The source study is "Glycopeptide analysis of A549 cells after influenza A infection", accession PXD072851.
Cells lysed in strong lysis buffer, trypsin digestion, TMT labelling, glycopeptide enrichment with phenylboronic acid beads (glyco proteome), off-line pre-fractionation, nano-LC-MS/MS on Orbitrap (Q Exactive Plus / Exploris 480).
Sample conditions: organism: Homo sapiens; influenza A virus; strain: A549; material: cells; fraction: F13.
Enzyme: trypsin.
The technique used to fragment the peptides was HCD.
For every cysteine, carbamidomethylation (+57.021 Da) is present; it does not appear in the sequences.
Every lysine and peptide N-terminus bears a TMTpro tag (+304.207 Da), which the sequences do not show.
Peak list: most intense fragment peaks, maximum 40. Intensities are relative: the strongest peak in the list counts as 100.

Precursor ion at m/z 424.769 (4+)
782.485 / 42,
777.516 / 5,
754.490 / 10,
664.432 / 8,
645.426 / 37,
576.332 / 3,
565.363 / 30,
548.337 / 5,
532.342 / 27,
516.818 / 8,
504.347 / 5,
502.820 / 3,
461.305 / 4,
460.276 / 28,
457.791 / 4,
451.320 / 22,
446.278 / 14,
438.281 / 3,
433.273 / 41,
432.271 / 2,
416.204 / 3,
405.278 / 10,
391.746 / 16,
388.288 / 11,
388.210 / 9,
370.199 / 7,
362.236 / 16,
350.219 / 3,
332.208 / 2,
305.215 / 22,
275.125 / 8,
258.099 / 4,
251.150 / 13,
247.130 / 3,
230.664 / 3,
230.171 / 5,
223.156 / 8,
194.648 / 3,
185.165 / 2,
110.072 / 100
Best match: GAVLHHLVNK (prob. 0.99)
Formula: C65[13C]14H132N18[15N]4O18; Monoisotopic mass: 1695.0441 Da; Intensity explained: 87%; Backbone bonds with an ion: 9 of 9; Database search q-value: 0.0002; Protein: Chromosome alignment-maintaining phosphoprotein 1 (CHAMP1, Q96JM3); Residues: 722-731; Organism: Homo sapiens
Peak annotations: immonium H at 110.072 | b5 at 782.485 | b2 at 433.273 | b4 at 645.426 | y2 at 565.363 | b6^2 at 460.276 | b3 at 532.342 | cleaved tag at 305.215 | y1 at 451.320 | b5^2 at 391.746 | b1 at 362.236 | int(LH) at 251.150 | a2 at 405.278 | a5 at 754.490 | int(LHH) at 388.210 | int(LH-CO) at 223.156 | int(HH) at 275.125 | y3 at 664.432 | b7^2 at 516.818 | y2-NH3 at 548.337 | y4 at 777.516 | a3 at 504.347 | y5^2 at 457.791 | int(HH-CO) at 247.130 | int(VLH) at 350.219